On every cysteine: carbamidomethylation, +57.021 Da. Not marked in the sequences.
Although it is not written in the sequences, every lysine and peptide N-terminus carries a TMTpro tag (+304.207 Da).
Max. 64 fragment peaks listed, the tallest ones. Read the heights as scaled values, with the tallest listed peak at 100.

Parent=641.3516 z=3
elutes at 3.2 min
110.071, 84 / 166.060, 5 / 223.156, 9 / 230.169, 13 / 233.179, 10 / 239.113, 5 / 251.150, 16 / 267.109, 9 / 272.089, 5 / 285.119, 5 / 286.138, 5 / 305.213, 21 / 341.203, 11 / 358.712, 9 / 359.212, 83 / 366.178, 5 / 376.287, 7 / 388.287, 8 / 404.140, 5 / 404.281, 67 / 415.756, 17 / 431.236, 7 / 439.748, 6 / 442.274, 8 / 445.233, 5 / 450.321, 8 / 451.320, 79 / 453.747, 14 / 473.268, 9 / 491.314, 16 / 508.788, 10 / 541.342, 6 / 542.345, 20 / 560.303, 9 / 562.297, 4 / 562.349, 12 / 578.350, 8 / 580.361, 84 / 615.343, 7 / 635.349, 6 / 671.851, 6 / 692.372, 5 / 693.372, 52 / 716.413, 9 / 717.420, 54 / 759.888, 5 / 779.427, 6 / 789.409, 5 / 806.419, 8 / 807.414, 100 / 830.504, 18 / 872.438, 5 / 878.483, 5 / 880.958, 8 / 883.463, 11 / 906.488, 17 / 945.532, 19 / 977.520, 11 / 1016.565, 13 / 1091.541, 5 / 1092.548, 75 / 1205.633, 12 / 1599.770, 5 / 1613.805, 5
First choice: VSSDNVADLHEK
Estimated confidence: 99%
Mods: only the fixed ones
Theoretical neutral mass: 1921.0402 Da
Error: -3.8 ppm
Intensity explained: 81%
Bonds covered: 11 of 11
Protein's organism: Homo sapiens
Neutral mass: 1921.033 Da
Residues the ladder does not order: none
Ions assigned:
110.071, 84 "immonium H" / 166.060, 5 "unassigned" / 223.156, 9 "internal LH-CO" / 230.169, 13 "unassigned" / 233.179, 10 "unassigned" / 239.113, 5 "internal HE-CO" / 251.150, 16 "internal LH" / 267.109, 9 "internal HE" / 272.089, 5 "unassigned" / 285.119, 5 "unassigned" / 286.138, 5 "internal VAD" / 305.213, 21 "tag ion" / 341.203, 11 "unassigned" / 358.712, 9 "unassigned" / 359.212, 83 "y3++" / 366.178, 5 "internal DLH" / 376.287, 7 "a1" / 388.287, 8 "unassigned" / 404.140, 5 "internal SSDN" / 404.281, 67 "b1" / 415.756, 17 "y4++" / 431.236, 7 "unassigned" / 439.748, 6 "unassigned" / 442.274, 8 "unassigned" / 445.233, 5 "unassigned" / 450.321, 8 "unassigned" / 451.320, 79 "y1" / 453.747, 14 "unassigned" / 473.268, 9 "y5++" / 491.314, 16 "b2" / 508.788, 10 "y6++" / 541.342, 6 "unassigned" / 542.345, 20 "unassigned" / 560.303, 9 "unassigned" / 562.297, 4 "unassigned" / 562.349, 12 "y2-H2O" / 578.350, 8 "b3" / 580.361, 84 "y2" / 615.343, 7 "y8++" / 635.349, 6 "p-H2O+++" / 671.851, 6 "b10++" / 692.372, 5 "unassigned" / 693.372, 52 "b4" / 716.413, 9 "unassigned" / 717.420, 54 "y3" / 759.888, 5 "y11++" / 779.427, 6 "unassigned" / 789.409, 5 "b5-H2O" / 806.419, 8 "unassigned" / 807.414, 100 "b5" / 830.504, 18 "y4" / 872.438, 5 "unassigned" / 878.483, 5 "a6" / 880.958, 8 "unassigned" / 883.463, 11 "unassigned" / 906.488, 17 "b6" / 945.532, 19 "y5" / 977.520, 11 "b7" / 1016.565, 13 "y6" / 1091.541, 5 "unassigned" / 1092.548, 75 "b8" / 1205.633, 12 "b9" / 1599.770, 5 "unassigned" / 1613.805, 5 "unassigned"

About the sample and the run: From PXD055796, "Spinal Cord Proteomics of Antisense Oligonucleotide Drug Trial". The biological material was derived from Homo sapiens. Sample details: run type: fraction series; material: spinal cord tissue; extract: high-pH reversed-phase peptide fraction; fraction: 60. Protein digestion was performed with trypsin. Recorded with HCD fragmentation (instrument: Orbitrap Astral).